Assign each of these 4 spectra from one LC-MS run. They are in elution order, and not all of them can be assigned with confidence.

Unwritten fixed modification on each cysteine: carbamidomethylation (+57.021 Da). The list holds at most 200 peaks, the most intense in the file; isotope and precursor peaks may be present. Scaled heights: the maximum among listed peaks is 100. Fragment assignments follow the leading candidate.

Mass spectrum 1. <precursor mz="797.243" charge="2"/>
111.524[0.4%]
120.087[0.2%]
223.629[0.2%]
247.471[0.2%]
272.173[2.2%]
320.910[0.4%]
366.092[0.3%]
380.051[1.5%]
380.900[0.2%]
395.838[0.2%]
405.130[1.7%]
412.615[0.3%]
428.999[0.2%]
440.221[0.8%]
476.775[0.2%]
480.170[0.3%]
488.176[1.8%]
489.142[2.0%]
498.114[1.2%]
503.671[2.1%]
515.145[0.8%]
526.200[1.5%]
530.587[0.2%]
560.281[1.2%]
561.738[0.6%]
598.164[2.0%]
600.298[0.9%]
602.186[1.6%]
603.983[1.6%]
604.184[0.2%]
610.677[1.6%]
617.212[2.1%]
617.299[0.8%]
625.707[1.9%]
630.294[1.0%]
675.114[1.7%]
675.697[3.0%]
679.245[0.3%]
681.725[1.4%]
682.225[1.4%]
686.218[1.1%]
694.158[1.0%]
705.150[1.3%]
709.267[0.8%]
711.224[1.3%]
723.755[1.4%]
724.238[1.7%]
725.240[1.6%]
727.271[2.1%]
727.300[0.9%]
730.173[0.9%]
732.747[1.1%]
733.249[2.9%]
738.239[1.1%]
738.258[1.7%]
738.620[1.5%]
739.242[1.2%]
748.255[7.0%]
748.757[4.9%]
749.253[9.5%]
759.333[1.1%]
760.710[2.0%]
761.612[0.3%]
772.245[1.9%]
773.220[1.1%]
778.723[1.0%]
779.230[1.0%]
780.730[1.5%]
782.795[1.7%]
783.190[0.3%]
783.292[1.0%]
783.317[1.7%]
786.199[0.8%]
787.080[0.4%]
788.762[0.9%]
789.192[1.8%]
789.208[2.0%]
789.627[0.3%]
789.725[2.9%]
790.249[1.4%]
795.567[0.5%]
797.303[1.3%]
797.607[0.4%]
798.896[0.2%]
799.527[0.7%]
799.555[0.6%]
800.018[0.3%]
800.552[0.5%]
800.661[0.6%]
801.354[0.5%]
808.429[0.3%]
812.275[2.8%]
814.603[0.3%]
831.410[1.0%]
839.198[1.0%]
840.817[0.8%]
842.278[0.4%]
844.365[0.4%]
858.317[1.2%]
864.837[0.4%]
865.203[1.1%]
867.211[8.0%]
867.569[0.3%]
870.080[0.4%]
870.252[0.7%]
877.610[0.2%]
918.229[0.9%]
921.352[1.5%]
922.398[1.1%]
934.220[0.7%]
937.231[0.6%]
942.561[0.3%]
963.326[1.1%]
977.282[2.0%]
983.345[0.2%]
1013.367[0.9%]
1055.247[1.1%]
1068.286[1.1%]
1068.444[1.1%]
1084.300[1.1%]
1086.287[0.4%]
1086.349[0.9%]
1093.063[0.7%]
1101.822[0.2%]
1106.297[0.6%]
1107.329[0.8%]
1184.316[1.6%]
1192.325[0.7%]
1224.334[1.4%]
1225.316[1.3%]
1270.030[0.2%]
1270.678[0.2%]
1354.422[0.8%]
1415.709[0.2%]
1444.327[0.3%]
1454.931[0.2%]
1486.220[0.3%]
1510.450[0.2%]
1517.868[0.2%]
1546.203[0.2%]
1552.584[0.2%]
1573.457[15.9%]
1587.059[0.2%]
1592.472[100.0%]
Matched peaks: none made
Candidates: no reliable match

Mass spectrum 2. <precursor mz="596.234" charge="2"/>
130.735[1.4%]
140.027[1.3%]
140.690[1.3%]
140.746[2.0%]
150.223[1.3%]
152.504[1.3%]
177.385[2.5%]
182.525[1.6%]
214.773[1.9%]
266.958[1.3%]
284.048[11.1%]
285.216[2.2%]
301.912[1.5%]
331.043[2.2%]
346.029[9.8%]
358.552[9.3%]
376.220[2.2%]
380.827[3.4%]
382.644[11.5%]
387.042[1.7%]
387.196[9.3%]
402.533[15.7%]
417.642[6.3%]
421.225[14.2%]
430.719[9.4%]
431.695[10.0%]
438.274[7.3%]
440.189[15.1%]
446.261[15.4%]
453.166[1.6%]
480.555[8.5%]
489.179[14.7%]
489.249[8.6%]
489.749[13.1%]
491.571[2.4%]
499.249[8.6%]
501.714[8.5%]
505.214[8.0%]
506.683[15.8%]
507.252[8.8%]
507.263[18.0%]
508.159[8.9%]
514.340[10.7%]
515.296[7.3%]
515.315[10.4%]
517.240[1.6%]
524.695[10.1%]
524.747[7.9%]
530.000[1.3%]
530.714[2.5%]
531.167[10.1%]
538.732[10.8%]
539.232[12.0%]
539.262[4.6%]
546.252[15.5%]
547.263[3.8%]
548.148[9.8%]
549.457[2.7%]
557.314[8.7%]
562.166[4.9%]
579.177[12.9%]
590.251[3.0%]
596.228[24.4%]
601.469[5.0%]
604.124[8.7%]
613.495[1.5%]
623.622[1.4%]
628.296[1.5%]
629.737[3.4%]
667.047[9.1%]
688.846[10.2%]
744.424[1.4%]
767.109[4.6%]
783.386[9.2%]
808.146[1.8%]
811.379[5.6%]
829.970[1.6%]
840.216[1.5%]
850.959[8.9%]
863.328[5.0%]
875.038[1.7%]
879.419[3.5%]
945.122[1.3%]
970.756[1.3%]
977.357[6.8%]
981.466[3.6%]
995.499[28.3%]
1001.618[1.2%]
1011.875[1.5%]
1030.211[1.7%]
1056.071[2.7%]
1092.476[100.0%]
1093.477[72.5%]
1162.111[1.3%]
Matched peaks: none made
Candidates: no peptide assigned

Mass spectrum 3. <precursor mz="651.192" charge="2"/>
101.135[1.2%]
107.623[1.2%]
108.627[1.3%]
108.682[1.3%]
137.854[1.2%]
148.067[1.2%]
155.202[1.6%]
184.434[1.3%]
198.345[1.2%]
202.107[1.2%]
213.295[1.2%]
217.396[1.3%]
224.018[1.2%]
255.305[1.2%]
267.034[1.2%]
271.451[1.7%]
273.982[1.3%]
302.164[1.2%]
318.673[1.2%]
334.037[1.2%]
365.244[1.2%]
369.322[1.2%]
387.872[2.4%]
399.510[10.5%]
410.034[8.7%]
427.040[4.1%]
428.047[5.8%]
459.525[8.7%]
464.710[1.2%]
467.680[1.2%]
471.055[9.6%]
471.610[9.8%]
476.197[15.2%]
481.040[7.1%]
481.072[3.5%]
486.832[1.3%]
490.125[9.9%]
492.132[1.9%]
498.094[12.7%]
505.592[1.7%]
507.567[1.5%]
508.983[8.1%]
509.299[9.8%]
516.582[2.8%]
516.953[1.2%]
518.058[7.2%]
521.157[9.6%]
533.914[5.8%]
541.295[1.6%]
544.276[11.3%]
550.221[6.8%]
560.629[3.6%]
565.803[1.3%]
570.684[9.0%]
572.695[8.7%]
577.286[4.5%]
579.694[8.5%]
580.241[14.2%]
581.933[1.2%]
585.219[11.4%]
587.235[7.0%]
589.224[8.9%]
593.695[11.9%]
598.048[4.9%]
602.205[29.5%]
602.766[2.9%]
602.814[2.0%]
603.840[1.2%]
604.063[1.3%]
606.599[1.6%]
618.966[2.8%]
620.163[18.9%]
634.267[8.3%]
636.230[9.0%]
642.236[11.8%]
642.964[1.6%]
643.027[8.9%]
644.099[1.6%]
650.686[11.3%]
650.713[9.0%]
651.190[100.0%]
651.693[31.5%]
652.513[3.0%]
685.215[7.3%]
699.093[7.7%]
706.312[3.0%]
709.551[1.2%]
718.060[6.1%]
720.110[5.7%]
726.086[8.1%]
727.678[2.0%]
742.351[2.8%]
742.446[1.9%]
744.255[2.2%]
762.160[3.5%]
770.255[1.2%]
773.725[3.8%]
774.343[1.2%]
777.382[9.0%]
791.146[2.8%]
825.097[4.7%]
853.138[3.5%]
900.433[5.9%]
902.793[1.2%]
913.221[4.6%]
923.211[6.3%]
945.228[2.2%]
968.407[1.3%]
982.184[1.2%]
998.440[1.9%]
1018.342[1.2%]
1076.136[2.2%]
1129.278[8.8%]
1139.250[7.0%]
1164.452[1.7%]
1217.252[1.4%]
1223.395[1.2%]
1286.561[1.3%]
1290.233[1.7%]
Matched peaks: none made
Candidates: unknown

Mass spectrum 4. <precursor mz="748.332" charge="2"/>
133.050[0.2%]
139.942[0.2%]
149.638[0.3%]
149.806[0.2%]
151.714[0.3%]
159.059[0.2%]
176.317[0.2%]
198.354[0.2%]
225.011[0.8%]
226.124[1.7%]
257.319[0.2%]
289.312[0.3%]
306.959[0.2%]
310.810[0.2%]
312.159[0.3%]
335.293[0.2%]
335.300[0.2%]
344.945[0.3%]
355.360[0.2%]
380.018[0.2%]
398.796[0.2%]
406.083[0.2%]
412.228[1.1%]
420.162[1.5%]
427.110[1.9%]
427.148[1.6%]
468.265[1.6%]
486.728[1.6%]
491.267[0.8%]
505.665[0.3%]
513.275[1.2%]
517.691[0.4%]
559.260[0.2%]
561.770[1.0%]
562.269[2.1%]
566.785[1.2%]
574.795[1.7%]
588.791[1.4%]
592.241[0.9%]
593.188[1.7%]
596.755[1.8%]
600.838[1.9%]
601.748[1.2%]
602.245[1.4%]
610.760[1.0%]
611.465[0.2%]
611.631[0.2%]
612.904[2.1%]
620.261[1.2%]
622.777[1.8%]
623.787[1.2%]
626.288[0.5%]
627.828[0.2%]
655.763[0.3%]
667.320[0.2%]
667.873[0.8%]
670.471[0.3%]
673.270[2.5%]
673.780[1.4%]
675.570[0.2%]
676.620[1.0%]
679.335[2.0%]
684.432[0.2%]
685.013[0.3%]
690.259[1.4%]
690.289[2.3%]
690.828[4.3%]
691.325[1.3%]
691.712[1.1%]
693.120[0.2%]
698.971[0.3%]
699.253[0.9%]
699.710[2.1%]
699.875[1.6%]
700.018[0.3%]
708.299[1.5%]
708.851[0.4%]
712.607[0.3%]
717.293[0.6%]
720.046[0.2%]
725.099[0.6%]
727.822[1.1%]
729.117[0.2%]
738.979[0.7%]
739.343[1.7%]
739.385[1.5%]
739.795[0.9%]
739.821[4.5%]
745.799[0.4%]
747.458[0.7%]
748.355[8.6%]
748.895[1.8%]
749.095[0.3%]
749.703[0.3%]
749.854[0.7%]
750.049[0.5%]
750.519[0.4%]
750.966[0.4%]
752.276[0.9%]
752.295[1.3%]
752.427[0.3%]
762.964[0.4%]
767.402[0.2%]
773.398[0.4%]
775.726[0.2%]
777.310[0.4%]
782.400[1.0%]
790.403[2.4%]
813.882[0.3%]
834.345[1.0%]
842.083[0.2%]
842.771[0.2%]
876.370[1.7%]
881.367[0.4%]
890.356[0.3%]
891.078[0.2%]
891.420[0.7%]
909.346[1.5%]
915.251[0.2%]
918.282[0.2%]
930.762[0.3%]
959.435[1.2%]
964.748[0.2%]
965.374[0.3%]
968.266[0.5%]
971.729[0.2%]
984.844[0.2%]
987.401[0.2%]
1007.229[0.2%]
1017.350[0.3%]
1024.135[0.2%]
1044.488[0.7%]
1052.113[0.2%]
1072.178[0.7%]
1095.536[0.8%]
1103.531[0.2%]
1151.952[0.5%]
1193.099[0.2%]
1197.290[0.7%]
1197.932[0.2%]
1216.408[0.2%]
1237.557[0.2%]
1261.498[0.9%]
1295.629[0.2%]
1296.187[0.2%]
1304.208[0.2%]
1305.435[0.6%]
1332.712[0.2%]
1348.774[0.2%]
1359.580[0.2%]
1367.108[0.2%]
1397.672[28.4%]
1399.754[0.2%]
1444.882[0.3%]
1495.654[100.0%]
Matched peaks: 790.40 y7, 777.31 b6, 876.37 b7 +V, 610.76 b10^2+ +ETN, 1044.49 y9-NH3, 679.34 b6-H3PO4, 987.40 b8-H2O, 561.77 b10-H3PO4^2+, 601.75 b10-H2O^2+, 602.25 b10-NH3^2+, 626.29 b11-H3PO4^2+, 739.82 parent-NH3^2+, 1495.65 parent
Candidates:
1. (-17.03)-QRS(+79.97)RDAVETNEK [more likely than not, 80%]

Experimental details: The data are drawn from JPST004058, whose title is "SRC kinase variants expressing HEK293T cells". The biological material was derived from Homo sapiens. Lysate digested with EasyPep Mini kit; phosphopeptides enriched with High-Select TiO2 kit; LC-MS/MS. Experimental condition: strain: HEK293T; material: cell lysate; extract: TiO2 phosphopeptide enrichment; genotype: GFP only (control). Cleaved with trypsin.